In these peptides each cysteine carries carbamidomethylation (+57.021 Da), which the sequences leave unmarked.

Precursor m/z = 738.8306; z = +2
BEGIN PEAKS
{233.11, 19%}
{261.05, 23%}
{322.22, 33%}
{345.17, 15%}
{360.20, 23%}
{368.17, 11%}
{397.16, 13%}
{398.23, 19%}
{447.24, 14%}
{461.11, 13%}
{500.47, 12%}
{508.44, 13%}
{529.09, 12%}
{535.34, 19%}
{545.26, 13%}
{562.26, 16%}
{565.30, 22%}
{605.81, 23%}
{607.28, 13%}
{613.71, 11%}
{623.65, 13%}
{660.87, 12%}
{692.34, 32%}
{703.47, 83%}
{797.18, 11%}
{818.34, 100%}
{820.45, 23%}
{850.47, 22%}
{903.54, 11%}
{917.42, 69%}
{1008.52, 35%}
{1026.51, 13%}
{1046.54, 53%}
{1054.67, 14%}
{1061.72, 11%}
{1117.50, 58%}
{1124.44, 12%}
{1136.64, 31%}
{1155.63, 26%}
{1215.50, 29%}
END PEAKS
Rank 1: MEVAEVDHDEFR (99%)
Chemical formula: C62H93N17O23S
Precursor mass error: +7.8 ppm
Measured neutral mass: 1475.647 Da
Stretches of unproven order: M1-E2, H8-D9, F11-R12
Ion assignments: y2+ 322.22; y5+ 703.47; y6+ 818.34; y7+ 917.42; y8+ 1046.54; y9+ 1117.50; b2+ 261.05; b3+ 360.20; b9+ 1026.51; b10+ 1155.63; b9-H2O+ 1008.52; a2+ 233.11

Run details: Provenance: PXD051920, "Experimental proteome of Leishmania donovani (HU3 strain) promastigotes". Source species: Leishmania donovani. Conditions of this sample: strain: HU3; material: promastigote cells; time: mid-logarithmic growth phase; medium: RPMI with 10% fetal bovine serum and hemin. Proteolysis was carried out with trypsin. For these measurements the instrument was LTQ Orbitrap Velos. Fragments were measured at unit resolution, so match them within 0.5 m/z.